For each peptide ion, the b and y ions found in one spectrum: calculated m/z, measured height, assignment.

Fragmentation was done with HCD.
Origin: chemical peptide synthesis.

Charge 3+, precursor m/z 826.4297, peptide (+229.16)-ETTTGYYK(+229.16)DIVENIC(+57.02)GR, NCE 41
```text
moz:759.398, rel:100, id:b9^2
moz:359.213, rel:86, id:b1
moz:960.493, rel:67, id:y8
moz:619.298, rel:56, id:y5
moz:719.377, rel:44, id:b5
moz:882.441, rel:44, id:b6
moz:175.119, rel:43, id:y1
moz:460.260, rel:32, id:b2
moz:561.308, rel:27, id:b3
moz:815.940, rel:27, id:b10^2
moz:847.409, rel:27, id:y7
moz:232.140, rel:26, id:y2
moz:748.341, rel:26, id:y6
moz:662.356, rel:23, id:b4
moz:392.171, rel:21, id:y3
moz:505.255, rel:15, id:y4
moz:1075.520, rel:15, id:y9
moz:701.885, rel:14, id:b8^2
moz:929.996, rel:13, id:b12^2
moz:1045.504, rel:13, id:b7
moz:908.467, rel:8, id:y13^2
moz:987.017, rel:7, id:b13^2
```

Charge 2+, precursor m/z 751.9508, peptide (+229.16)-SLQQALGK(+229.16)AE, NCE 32
```text
moz:642.906, rel:100, id:b8^2
moz:633.377, rel:71, id:y4
moz:678.424, rel:71, id:b9^2
moz:757.441, rel:71, id:b5
moz:558.345, rel:57, id:b3
moz:686.403, rel:57, id:b4
moz:746.461, rel:57, id:y5
moz:817.498, rel:57, id:y6
moz:317.202, rel:43, id:b1
moz:430.286, rel:43, id:b2
moz:870.525, rel:43, id:b6
moz:945.557, rel:43, id:y7
moz:1073.615, rel:29, id:y8
moz:1186.699, rel:29, id:y9
moz:576.355, rel:14, id:y3
moz:927.546, rel:14, id:b7
```

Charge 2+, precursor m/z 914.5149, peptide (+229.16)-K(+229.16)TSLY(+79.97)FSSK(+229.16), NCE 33
```text
moz:587.428, rel:100, id:b1
moz:376.276, rel:72, id:y1
moz:1241.602, rel:58, id:y8
moz:688.476, rel:48, id:b2
moz:1140.554, rel:44, id:y7
moz:463.308, rel:35, id:y2
moz:697.408, rel:25, id:y4
moz:888.592, rel:23, id:b4
moz:550.340, rel:21, id:y3
moz:775.508, rel:20, id:b3
moz:1131.622, rel:16, id:b5
moz:940.438, rel:15, id:y5
moz:1053.522, rel:14, id:y6
```

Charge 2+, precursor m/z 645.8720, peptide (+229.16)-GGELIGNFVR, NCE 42
```text
moz:586.340, rel:100, id:b4
moz:175.119, rel:80, id:y1
moz:473.256, rel:73, id:b3
moz:870.488, rel:61, id:b7
moz:756.445, rel:41, id:b6
moz:699.424, rel:32, id:b5
moz:818.488, rel:19, id:y7
moz:592.320, rel:15, id:y5
moz:705.404, rel:10, id:y6
moz:274.187, rel:9, id:y2
moz:344.213, rel:9, id:b2
moz:1017.557, rel:9, id:b8
moz:287.192, rel:8, id:b1
moz:421.256, rel:7, id:y3
moz:1004.552, rel:6, id:y9
moz:535.299, rel:4, id:y4
moz:947.531, rel:2, id:y8
```

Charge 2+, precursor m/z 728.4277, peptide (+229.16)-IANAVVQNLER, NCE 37
```text
moz:1113.601, rel:100, id:y10
moz:698.440, rel:89, id:b5
moz:175.119, rel:76, id:y1
moz:343.254, rel:66, id:b1
moz:599.371, rel:64, id:b4
moz:797.508, rel:47, id:b6
moz:1042.564, rel:35, id:y9
moz:528.334, rel:34, id:b3
moz:414.291, rel:32, id:b2
moz:928.521, rel:24, id:y8
moz:925.567, rel:21, id:b7
moz:1281.736, rel:19, id:b10
moz:758.416, rel:18, id:y6
moz:1039.610, rel:18, id:b8
moz:857.484, rel:16, id:y7
moz:659.347, rel:11, id:y5
moz:304.162, rel:8, id:y2
moz:531.289, rel:8, id:y4
moz:417.246, rel:6, id:y3
moz:1152.694, rel:6, id:b9
```

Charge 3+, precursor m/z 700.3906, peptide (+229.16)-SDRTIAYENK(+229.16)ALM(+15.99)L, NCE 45
```text
moz:432.229, rel:100, id:b2
moz:294.669, rel:63, id:b3^2
moz:583.306, rel:42, id:b8^2
moz:640.328, rel:42, id:b9^2
moz:345.193, rel:37, id:b4^2
moz:437.253, rel:30, id:b6^2
moz:317.202, rel:29, id:b1
moz:1279.648, rel:27, id:b9
moz:649.355, rel:24, id:y9^2
moz:401.735, rel:19, id:b5^2
moz:518.785, rel:19, id:b7^2
moz:132.102, rel:18, id:y1
moz:818.957, rel:17, id:b10^2
moz:1165.605, rel:17, id:b8
moz:873.499, rel:16, id:b6
moz:279.137, rel:13, id:y2
moz:588.330, rel:13, id:b3
moz:802.462, rel:12, id:b5
moz:689.378, rel:8, id:b4
moz:1036.562, rel:6, id:b7
```

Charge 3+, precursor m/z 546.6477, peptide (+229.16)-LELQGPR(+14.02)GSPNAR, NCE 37
```text
moz:601.305, rel:100, id:y6
moz:472.297, rel:93, id:b2
moz:696.893, rel:90, id:b11^2
moz:175.119, rel:87, id:y1
moz:591.346, rel:75, id:b9^2
moz:585.381, rel:67, id:b3
moz:732.412, rel:55, id:b12^2
moz:457.252, rel:38, id:y4
moz:770.461, rel:36, id:b5
moz:583.823, rel:33, id:y11^2
moz:648.344, rel:33, id:y12^2
moz:713.440, rel:31, id:b4
moz:544.284, rel:25, id:y5
moz:343.254, rel:24, id:b1
moz:229.130, rel:19, id:y4^2
moz:246.156, rel:12, id:y2
moz:434.741, rel:11, id:y8^2
moz:519.319, rel:10, id:b7^2
moz:527.281, rel:8, id:y10^2
moz:463.252, rel:7, id:y9^2
moz:386.215, rel:5, id:y7^2
moz:547.830, rel:5, id:b8^2
moz:867.514, rel:4, id:b6
moz:360.199, rel:3, id:y3
moz:272.646, rel:2, id:y5^2
moz:301.156, rel:2, id:y6^2
```

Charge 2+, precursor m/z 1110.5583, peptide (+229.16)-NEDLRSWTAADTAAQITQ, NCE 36
```text
moz:744.868, rel:100, id:b11^2
moz:930.458, rel:68, id:b15^2
moz:866.429, rel:61, id:b14^2
moz:588.283, rel:60, id:b3
moz:830.910, rel:58, id:b13^2
moz:248.124, rel:37, id:y2
moz:795.391, rel:36, id:b12^2
moz:147.076, rel:27, id:y1
moz:816.921, rel:14, id:y15^2
moz:473.256, rel:10, id:b2
moz:1488.728, rel:10, id:b11
moz:687.354, rel:9, id:b10^2
moz:344.213, rel:8, id:b1
moz:651.836, rel:8, id:b9^2
moz:987.000, rel:8, id:b16^2
moz:1632.834, rel:6, id:y15
moz:701.367, rel:5, id:b4
moz:361.208, rel:3, id:y3
moz:1037.524, rel:3, id:b17^2
moz:1231.627, rel:3, id:b8
moz:1302.664, rel:3, id:b9
moz:1731.850, rel:3, id:b14
moz:944.500, rel:2, id:b6
moz:1130.579, rel:2, id:b7
moz:1373.701, rel:2, id:b10
moz:1660.813, rel:2, id:b13
moz:1859.909, rel:2, id:b15
moz:489.267, rel:1, id:y4
moz:1589.776, rel:1, id:b12
```

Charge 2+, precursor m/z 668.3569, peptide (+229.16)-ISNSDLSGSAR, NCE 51
```text
moz:175.119, rel:100, id:y1
moz:746.388, rel:66, id:b5
moz:343.254, rel:46, id:b1
moz:590.326, rel:40, id:y6
moz:430.286, rel:26, id:b2
moz:544.329, rel:23, id:b3
moz:246.156, rel:14, id:y2
moz:390.210, rel:13, id:y4
moz:477.242, rel:11, id:y5
moz:631.361, rel:11, id:b4
moz:333.188, rel:6, id:y3
moz:705.353, rel:2, id:y7
moz:792.385, rel:2, id:y8
moz:859.472, rel:2, id:b6
moz:993.460, rel:2, id:y10
moz:946.504, rel:1, id:b7
```

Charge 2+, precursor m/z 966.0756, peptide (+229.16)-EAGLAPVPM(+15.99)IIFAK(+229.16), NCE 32
```text
moz:671.393, rel:100, id:b5
moz:600.355, rel:57, id:b4
moz:867.514, rel:43, id:b7
moz:594.381, rel:26, id:y3
moz:376.276, rel:23, id:y1
moz:359.213, rel:21, id:b1
moz:487.271, rel:21, id:b3
moz:447.313, rel:19, id:y2
moz:430.250, rel:15, id:b2
moz:1064.638, rel:14, id:y7
moz:1260.759, rel:13, id:y9
moz:707.465, rel:12, id:y4
moz:532.822, rel:9, id:y7^2
moz:768.445, rel:8, id:b6
moz:820.549, rel:5, id:y5
moz:1331.796, rel:4, id:y10
moz:630.883, rel:2, id:y9^2
moz:666.402, rel:2, id:y10^2
moz:1337.770, rel:2, id:b11
moz:1111.602, rel:1, id:b9
moz:1224.686, rel:1, id:b10
moz:1501.901, rel:1, id:y12
moz:1572.938, rel:1, id:y13
```